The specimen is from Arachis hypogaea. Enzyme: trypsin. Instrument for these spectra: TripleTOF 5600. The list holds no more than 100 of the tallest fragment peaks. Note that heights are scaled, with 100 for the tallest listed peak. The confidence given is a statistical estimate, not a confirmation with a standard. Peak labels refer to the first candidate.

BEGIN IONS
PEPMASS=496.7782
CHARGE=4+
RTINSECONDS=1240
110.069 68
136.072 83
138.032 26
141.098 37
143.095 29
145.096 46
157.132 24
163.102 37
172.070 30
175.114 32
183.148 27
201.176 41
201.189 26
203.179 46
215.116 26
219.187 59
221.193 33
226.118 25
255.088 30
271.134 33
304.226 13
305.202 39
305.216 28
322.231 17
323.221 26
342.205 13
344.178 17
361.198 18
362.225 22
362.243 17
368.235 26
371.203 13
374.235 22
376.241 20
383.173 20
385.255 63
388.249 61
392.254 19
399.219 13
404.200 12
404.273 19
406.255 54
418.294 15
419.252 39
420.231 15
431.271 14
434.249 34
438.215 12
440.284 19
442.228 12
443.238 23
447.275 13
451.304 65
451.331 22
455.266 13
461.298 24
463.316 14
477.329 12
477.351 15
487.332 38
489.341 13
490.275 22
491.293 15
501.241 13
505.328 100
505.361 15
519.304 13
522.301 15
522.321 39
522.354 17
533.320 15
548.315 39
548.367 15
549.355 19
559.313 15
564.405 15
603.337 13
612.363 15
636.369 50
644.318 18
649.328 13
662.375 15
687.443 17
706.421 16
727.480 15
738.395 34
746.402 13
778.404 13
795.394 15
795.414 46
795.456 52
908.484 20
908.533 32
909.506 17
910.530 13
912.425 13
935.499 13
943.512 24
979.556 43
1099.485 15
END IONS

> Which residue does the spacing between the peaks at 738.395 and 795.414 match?
Delta = 57.019; match: glycine (G) (residue mass 57.021).

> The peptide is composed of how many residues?
Its length is 16 residues.

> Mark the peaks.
{"110.069": "immonium H", "368.235": "y3-NH3", "385.255": "y3", "406.255": "b1", "477.329": "a2", "490.275": "y9(2+)", "505.328": "b2", "522.321": "y4", "636.369": "b3", "738.395": "y6", "795.414": "y7", "908.484": "y8"}

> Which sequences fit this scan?
(itraq8)-TVMVGNVALGSEHPIR
Confidence: secure, 99%

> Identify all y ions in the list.
y3, y4, y6, y7, y8 and y9.